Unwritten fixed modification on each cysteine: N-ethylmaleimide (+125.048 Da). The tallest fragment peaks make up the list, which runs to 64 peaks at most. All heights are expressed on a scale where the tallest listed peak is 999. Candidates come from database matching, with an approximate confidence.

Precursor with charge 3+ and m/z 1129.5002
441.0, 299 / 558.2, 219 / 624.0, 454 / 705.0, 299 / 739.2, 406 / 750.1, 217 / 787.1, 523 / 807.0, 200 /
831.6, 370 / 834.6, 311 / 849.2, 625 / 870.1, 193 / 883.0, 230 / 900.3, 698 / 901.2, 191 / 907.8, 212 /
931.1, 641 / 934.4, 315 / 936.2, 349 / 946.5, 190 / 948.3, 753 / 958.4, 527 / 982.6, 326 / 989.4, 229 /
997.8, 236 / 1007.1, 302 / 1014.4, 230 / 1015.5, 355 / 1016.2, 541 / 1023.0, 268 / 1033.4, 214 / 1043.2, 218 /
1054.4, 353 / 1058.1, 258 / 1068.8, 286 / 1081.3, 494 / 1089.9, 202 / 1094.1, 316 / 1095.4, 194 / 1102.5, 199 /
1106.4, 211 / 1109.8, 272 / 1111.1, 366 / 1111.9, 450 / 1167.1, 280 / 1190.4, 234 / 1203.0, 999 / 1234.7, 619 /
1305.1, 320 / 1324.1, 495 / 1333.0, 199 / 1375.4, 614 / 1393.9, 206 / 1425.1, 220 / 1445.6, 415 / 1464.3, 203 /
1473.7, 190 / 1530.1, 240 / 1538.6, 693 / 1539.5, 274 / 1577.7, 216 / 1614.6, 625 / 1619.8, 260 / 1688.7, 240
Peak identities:
946.5: y7
1033.4: y8
1234.7: y10
1203.0: y21^2
1324.1: y23^2
1445.6: y25^2
1538.6: y27^2
982.6: b8
936.2: b16^2
1473.7: b26^2
1102.5: y9-H2O
Leading candidate: YFGENEELADGFRNDNPLANSSNYEVYMK
Confidence: 90%
PTMs: none | Chemical formula: C148H212N38O52S | Calculated mass: 3385.4834 Da | Precursor mass error: -1.4 ppm | Share of listed intensity explained: 21% | Order taken from the database: Y1-F2, G3-E4, N5-E6, E7-L8, A9-N16, P17-A19, N20-S21, N23-V26, Y27-K29

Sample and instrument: Proteolysis: trypsin. Acquisition: CID on Orbitrap Fusion Lumos. Fragments were measured at unit resolution, so match them within 0.5 m/z.